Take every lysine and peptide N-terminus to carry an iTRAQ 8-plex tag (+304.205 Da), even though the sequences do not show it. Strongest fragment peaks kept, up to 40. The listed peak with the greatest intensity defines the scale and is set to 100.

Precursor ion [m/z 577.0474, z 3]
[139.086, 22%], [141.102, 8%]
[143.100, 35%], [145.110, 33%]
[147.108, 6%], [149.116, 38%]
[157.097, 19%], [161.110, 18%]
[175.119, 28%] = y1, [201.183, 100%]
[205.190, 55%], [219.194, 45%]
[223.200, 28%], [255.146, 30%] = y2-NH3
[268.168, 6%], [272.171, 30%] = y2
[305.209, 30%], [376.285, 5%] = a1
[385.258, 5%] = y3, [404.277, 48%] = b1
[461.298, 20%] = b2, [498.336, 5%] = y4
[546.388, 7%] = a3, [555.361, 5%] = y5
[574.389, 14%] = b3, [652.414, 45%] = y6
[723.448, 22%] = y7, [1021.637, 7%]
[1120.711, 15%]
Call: VGLKAPGIIPR (very strong)
Chemical formula: C66[13C]14H141N21[15N]2O18; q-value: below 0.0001; Measured neutral mass: 1728.120 Da

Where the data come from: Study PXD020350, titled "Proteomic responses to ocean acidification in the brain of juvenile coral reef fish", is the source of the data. Sample organism: Acanthochromis polyacanthus. Sample conditions: material: whole brain; time: juvenile, 5 weeks old; extract: protein, tryptic peptides, SCX fractionated; mixed channels: control and elevated CO2 (short-term, long-term, inter-generational) for sensitive and tolerant parental phenotypes. Cleavage enzyme: trypsin. Instrument used: Q Exactive HF.